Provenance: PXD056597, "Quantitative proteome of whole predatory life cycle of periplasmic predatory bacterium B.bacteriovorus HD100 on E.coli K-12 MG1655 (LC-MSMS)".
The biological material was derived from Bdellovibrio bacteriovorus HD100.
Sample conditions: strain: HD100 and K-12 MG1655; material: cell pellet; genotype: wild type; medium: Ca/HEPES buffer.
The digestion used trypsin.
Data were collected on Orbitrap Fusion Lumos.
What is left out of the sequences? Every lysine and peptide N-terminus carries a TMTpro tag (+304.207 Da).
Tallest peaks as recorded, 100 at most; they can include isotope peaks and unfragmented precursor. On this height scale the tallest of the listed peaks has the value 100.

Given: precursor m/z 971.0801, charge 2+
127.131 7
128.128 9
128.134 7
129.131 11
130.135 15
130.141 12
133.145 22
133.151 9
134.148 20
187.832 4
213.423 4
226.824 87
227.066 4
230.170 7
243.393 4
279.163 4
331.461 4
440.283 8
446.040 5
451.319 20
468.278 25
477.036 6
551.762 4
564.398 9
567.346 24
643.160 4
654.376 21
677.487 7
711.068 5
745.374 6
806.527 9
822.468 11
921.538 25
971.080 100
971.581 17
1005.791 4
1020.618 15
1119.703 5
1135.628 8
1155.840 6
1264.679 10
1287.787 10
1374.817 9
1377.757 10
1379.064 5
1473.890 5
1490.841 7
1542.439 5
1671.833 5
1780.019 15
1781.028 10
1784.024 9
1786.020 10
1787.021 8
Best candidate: YVSPAVVDELLK
Match confidence: 99%
Formula: C78[13C]14H151N15[15N]4O25
Calculated monoisotopic mass: 1940.1480 Da
Precursor error: -1.2 ppm
Protein's organism: Bdellovibrio bacteriovorus
Neutral mass: 1940.146 Da
Residues whose order the peaks leave open: P4-A5
Ion assignments: 971.080 parent++, 468.278 b1, 921.538 b6, 567.346 b2, 133.145 tag reporter, 654.376 b3, 451.319 y1, 134.148 tag reporter, 971.581 parent++ iso1, 1020.618 b7, 130.135 tag reporter, 130.141 tag reporter, 822.468 b5, 129.131 tag reporter, 1287.787 y9, 1264.679 b9, 1377.757 b10, 806.527 y4, 133.151 tag reporter, 1374.817 y10, 128.128 tag reporter, 564.398 y2, 440.283 a1, 1135.628 b8, 127.131 tag reporter, 1490.841 b11, 677.487 y3, 128.134 tag reporter, 1119.703 y7, 1473.890 y11